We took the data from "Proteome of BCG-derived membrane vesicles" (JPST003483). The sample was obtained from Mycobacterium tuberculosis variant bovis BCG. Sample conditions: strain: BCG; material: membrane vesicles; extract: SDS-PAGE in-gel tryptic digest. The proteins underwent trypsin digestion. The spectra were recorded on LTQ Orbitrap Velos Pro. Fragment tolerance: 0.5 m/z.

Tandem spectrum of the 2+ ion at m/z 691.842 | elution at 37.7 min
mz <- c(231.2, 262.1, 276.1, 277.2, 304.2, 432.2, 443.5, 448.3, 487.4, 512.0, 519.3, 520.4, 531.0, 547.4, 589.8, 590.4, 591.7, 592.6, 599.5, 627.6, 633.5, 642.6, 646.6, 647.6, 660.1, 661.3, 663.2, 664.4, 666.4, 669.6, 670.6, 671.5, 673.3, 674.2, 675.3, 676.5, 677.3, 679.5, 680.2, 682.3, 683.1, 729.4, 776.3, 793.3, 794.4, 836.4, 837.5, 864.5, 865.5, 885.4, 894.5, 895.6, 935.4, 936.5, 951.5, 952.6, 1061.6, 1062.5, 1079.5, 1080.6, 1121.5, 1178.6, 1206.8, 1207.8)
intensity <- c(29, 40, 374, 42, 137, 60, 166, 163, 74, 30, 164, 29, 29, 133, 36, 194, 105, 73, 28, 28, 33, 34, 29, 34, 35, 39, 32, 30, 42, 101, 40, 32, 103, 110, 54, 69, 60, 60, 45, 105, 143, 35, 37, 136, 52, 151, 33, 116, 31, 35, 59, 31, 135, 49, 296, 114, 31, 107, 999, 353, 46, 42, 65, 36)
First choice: (cam)-FVQDFVAAWDK (0.85)
PTMs: carbamidomethylation on the N-terminus | Chemical formula: C66H91N15O18 | Share of listed intensity explained: 68% | Backbone bonds with an ion: 8 of 10 | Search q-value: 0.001 | From protein: Catalase-peroxidase (katG, P9WIE5) | Measured neutral mass: 1381.669 Da | Order not fixed by the main ion series: F5-V6, D10-K11
Marked peaks:
y2 262.1
y3 448.3
y4 519.3
y5 590.4
y7 836.4
y8 951.5
y9 1079.5
y10 1178.6
b2 304.2
b3 432.2
b4 547.4
b6 793.3
b7 864.5
b8 935.4
b9 1121.5
y9-NH3 1062.5
b5-H2O 676.5
a2 276.1
p-H2O++ 683.1
y4 M+1 520.4
b6 M+1 794.4
y7 M+1 837.5
b7 M+1 865.5
b8 M+1 936.5
y8 M+1 952.6
y9 M+1 1080.6